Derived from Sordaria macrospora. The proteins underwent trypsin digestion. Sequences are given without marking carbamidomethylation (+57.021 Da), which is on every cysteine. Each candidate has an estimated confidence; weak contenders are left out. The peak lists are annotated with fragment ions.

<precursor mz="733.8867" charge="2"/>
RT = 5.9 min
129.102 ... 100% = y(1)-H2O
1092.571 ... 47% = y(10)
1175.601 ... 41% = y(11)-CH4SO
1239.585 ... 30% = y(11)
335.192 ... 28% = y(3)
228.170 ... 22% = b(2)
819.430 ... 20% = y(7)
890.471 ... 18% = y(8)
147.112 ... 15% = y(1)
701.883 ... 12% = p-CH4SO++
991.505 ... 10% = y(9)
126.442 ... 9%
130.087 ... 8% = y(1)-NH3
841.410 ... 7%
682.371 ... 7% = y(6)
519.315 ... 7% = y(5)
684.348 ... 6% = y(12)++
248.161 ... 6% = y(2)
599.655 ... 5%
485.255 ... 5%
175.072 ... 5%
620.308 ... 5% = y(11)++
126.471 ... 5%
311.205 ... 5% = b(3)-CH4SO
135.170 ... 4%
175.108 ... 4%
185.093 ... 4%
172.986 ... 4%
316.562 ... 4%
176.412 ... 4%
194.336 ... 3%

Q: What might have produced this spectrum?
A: VKM(+15.99)TTAHYAISTK
Reliability: 0.99
Competing matches: none close

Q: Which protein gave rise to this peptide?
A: General stress protein FMN-binding split barrel domain-containing protein (SMACR_00802, A0A8S8ZZU6), residues 211 to 223.

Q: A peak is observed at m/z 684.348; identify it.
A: The signal at m/z 684.348 is annotated y(12)++: the last 12 residues (KMTTAHYAISTK), charge 2+.

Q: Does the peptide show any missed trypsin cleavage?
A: Cleavage was missed after K2, for a total of 1.